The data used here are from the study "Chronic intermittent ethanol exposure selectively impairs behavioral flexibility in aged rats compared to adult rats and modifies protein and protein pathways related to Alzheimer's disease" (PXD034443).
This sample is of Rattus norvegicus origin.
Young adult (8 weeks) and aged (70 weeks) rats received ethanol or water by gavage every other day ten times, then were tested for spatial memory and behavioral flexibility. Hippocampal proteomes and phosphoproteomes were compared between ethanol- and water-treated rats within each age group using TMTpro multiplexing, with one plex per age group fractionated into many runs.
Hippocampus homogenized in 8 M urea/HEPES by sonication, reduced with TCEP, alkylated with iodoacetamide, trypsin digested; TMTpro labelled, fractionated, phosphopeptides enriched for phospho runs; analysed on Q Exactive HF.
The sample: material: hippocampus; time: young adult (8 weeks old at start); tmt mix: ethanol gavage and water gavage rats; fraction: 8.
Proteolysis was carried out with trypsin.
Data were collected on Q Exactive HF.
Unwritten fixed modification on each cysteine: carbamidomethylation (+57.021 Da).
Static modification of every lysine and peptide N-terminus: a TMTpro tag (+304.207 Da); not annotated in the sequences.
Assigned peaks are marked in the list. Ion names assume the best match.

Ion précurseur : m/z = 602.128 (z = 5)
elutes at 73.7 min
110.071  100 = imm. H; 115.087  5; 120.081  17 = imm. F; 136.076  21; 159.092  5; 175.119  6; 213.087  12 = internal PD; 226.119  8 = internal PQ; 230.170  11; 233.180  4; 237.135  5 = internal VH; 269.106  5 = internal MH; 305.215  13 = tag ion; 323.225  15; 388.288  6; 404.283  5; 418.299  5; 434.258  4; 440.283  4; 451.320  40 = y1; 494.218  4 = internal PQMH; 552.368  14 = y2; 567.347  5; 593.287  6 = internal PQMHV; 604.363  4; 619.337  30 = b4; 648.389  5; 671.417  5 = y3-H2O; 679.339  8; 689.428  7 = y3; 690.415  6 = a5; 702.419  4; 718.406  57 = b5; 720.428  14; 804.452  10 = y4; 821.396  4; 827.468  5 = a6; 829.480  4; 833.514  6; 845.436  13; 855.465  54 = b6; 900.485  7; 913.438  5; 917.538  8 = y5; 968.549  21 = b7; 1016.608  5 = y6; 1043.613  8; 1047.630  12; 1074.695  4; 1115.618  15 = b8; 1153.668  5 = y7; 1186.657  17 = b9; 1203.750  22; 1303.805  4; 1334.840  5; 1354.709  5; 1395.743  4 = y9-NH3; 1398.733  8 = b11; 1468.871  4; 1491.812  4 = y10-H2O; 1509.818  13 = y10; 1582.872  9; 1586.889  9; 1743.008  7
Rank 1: GGAEVHIFAPDVPQMHVIDHTK, probability 0.99
Calculated monoisotopic mass: 3005.6042 Da | Share of listed intensity explained: 66% | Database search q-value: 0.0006 | Order not shown by the fragments: G1-E4, P10-D11, P13-M15